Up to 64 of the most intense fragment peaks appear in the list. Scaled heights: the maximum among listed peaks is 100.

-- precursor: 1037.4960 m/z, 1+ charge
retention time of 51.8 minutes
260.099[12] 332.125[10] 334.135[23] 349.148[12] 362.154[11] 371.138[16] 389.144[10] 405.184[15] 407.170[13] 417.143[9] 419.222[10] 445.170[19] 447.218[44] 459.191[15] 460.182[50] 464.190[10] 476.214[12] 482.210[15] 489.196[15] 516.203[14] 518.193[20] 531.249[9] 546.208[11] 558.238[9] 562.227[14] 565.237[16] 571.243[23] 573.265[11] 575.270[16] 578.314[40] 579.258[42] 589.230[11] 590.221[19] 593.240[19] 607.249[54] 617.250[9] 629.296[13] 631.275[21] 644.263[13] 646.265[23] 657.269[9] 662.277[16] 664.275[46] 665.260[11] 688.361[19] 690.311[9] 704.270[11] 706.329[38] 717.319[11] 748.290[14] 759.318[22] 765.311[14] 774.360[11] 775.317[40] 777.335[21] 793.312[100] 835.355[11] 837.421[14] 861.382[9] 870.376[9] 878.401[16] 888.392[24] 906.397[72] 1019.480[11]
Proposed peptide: AEMQFGELL
Estimated confidence: 99%
Mods: none
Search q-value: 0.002
From protein: Tripartite motif-containing protein 16 (TRIM16, O95361)
Protein positions: 215-223
Species: Homo sapiens
Residues the ladder does not order: A1-M3
Ion assignments: {"578.314": "y5", "332.125": "b3", "460.182": "b4", "607.249": "b5", "664.275": "b6", "793.312": "b7", "906.397": "b8", "688.361": "y6-H2O", "590.221": "b5-NH3", "646.265": "b6-H2O", "888.392": "b8-H2O", "579.258": "a5", "765.311": "a7", "878.401": "a8", "1019.480": "precursor-H2O", "334.135": "internal-FGE", "371.138": "internal-EMQ-H2O", "389.144": "internal-EMQ", "407.170": "internal-MQF", "447.218": "internal-FGEL", "464.190": "internal-MQFG"}

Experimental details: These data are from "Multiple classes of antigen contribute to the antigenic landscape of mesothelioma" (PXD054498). This sample is of Homo sapiens origin. Conditions of this sample: material: pleural effusion cells; clinical group: epithelioid malignant pleural mesothelioma; extract: HLA class I peptides (W6/32 immunoprecipitation). Protease: none. Recorded on Bruker Daltonics timsTOF series.